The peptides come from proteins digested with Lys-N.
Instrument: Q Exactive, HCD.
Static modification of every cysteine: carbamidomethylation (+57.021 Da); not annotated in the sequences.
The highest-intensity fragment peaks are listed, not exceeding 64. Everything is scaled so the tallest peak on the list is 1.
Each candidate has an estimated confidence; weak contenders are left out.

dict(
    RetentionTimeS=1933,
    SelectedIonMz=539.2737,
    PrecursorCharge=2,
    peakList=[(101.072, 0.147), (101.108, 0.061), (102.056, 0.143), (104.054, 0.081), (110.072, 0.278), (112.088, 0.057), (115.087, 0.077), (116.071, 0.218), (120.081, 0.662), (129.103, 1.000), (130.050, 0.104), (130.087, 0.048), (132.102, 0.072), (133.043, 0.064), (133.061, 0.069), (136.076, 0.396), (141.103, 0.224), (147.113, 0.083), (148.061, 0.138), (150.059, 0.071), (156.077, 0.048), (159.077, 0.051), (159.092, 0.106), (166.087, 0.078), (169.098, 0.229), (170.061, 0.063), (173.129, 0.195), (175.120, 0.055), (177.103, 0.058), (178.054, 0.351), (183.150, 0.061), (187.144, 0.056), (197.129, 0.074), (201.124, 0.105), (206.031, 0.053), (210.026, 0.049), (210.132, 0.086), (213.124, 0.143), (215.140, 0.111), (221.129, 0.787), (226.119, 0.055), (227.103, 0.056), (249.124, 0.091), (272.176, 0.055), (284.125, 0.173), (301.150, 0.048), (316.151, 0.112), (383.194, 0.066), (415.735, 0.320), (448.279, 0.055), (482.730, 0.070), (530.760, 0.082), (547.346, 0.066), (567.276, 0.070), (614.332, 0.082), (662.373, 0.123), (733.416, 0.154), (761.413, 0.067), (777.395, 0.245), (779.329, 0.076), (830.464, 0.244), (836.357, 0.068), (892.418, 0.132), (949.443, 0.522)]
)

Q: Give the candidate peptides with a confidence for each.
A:
  KGDYYRYL (very strong)

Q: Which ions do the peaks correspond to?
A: y7 (949.443) | immonium Y (136.076) | y5 (777.395) | b2-NH3 (169.098) | b3-NH3 (284.125) | y6 (892.418) | p-NH3 2+ (530.760) | y4 (614.332) | y1 (132.102) | a1 (101.108) | immonium R-NH3 (112.088) | b3 (301.150)